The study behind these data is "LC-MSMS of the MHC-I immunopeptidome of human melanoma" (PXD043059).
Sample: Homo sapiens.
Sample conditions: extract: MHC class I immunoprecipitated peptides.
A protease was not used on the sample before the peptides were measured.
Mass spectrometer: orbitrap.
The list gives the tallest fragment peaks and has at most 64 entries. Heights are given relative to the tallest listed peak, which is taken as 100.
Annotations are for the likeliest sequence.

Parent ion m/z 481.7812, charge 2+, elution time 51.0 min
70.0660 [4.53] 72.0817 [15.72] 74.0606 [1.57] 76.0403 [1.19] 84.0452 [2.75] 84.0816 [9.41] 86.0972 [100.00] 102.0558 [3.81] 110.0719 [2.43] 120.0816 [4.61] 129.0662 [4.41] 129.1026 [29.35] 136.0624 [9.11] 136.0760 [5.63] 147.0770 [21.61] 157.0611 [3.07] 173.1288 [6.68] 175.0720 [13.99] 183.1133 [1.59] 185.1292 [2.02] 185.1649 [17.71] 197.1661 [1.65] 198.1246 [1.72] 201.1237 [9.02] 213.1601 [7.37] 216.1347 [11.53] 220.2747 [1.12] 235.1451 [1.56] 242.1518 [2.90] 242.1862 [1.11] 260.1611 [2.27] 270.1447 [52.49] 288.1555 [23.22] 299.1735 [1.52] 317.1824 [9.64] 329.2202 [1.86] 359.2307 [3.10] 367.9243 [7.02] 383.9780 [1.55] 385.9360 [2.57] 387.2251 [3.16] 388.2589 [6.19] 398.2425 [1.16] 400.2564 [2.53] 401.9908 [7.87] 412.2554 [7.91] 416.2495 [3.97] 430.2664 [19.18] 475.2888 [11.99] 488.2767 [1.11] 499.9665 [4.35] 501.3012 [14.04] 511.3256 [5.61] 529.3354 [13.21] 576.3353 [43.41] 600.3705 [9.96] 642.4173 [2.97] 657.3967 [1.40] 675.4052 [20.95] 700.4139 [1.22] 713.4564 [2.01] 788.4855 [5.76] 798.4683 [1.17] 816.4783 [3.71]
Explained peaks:
76.0403 → y1 +G
147.0770 → y2 +A
260.1611 → y3 +L
388.2589 → y4 +K
475.2888 → y5 +S
576.3353 → y6 +T
675.4052 → y7 +V
788.4855 → y8 +L
175.0720 → b2 +SS
288.1555 → b3 +L
387.2251 → b4 +V
488.2767 → b5 +T
816.4783 → b8 +SKL
129.0662 → y2-18
242.1518 → y3-18
657.3967 → y7-18
157.0611 → b2-18
270.1447 → b3-18
798.4683 → b8-18
359.2307 → a4
173.1288 → int. SL-28
183.1133 → int. SL-18
185.1292 → int. LA
185.1649 → int. LV-28
198.1246 → int. SK-18
201.1237 → int. SL
213.1601 → int. LV
216.1347 → int. SK
242.1862 → int. KL
299.1735 → int. TSK-18
317.1824 → int. TSK
329.2202 → int. SKL
400.2564 → int. SKLA
416.2495 → int. VTSK
430.2664 → int. TSKL
72.0817 → immonium V
74.0606 → immonium T
84.0816 → immonium K-17
86.0972 → immonium L/I
Leading candidate: SSLVTSKLAG (prob. 99%)
PTMs: none | Chemical formula: C41H75N11O15 | Calculated monoisotopic mass: 961.5444 Da | Precursor mass error: +3.6 ppm | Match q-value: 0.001 | Taxon: Homo sapiens | Order not shown by the fragments: none